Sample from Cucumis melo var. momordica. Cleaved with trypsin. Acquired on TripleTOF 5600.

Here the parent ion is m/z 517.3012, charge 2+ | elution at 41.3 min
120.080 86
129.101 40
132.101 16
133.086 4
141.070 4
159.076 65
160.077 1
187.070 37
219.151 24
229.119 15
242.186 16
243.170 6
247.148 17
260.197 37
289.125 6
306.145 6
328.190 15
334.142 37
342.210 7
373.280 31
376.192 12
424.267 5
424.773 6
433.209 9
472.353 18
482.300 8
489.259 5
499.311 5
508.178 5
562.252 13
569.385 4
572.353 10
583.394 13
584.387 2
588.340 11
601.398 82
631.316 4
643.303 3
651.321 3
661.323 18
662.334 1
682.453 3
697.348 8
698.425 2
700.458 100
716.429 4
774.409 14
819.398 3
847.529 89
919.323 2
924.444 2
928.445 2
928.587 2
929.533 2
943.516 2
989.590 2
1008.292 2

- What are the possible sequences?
  DAFVEVLKL - 99%

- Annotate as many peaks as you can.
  {"imm(F)": 120.080, "y1": 132.101, "a2": 159.076, "b2": 187.070, "int(VE)": 229.119, "y2-H2O": 242.186, "y2-NH3": 243.170, "y2": 260.197, "a3": 306.145, "int(VEV)": 328.190, "b3": 334.142, "y3": 373.280, "y7 2+": 424.267, "b4": 433.209, "y4": 472.353, "b5": 562.252, "y5": 601.398, "b6-H2O": 643.303, "b6": 661.323, "y6-H2O": 682.453, "y6": 700.458, "b7": 774.409, "y7": 847.529}

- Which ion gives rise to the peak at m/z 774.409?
  m/z 774.409 = b7; the first 7 residues (DAFVEVL), charge 1+.

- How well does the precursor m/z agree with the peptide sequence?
  By calculation the m/z is 517.3001, which means an error of +2.2 ppm.

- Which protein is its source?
  Inositol-1-monophosphatase (E5676_scaffold455G001020, A0A5D3E6G2), residues 260 to 268.

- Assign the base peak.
  The peak at m/z 700.458 is the ion y6, which here means the last 6 residues (VEVLKL), charge 1+.